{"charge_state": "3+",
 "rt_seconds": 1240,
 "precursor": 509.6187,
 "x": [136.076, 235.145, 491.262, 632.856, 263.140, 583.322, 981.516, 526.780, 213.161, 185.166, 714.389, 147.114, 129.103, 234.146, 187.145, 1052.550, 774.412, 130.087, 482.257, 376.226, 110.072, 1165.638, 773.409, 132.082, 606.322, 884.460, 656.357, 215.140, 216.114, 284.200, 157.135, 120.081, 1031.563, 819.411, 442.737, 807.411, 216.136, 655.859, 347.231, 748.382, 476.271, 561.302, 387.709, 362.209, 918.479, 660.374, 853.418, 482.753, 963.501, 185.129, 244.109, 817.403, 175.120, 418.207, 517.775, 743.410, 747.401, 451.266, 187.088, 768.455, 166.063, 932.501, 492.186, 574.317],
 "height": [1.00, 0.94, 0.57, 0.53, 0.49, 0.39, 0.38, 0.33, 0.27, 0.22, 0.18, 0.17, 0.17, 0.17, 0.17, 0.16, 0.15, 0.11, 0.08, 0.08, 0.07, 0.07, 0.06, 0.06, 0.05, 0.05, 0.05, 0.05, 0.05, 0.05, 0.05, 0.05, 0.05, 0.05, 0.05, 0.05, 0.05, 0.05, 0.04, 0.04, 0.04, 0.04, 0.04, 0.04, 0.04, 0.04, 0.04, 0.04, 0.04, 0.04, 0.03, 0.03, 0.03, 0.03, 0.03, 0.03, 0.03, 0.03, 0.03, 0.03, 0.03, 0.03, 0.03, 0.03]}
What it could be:
1) VYVLAPHRDELSK, almost certain, 99%
Chemical formula: C69H111N19O20 | Precursor error: +5.9 ppm | Intensity explained: 83% | Cleavages seen: 11 of 12 | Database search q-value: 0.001 | Neutral mass: 1525.834 Da | Cleavage: one end was not made by the enzyme | Residues the ladder does not order: R8-D9
Fragment matches:
| m/z | ion |
|---|---|
| 136.076 | Imm-Y |
| 235.145 | a2 |
| 491.262 | y8^2 |
| 632.856 | y11^2 |
| 263.140 | b2 |
| 583.322 | y10^2 |
| 981.516 | y8 |
| 526.780 | y9^2 |
| 213.161 | internal VL |
| 185.166 | internal VL-28 |
| 714.389 | y12^2 |
| 147.114 | y1 |
| 129.103 | y1-18 |
| 234.146 | y2 |
| 1052.550 | y9 |
| 130.087 | y1-17 |
| 482.257 | y8-18^2 |
| 376.226 | internal YVL |
| 110.072 | Imm-H |
| 1165.638 | y10 |
| 884.460 | y7 |
| 284.200 | internal VLA |
| 157.135 | internal LA-28 |
| 442.737 | y7^2 |
| 216.136 | y2-18 |
| 347.231 | y3 |
| 748.382 | internal PHRDEL |
| 476.271 | y4 |
| 362.209 | b3 |
| 482.753 | y8-17^2 |
| 963.501 | y8-18 |
| 185.129 | internal LA |
| 517.775 | b9-17^2 |
| 747.401 | y6 |
| 574.317 | y10-18^2 |

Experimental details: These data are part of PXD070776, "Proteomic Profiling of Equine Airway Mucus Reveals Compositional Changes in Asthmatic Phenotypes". The specimen is from Equus caballus. The study asks how the protein composition of airway mucus changes in equine asthma. Mucus was isolated from bronchoalveolar lavage fluid of healthy horses and of horses with mild to moderate or severe asthma, mostly in technical triplicate, and quantified by label-free proteomics. Sample details: material: airway mucus from bronchoalveolar lavage fluid; extract: Alcian Blue precipitated mucus pellet, FASP tryptic digest. Protease used: trypsin. Mass spectrometer: Q Exactive HF. Fragmentation method: HCD.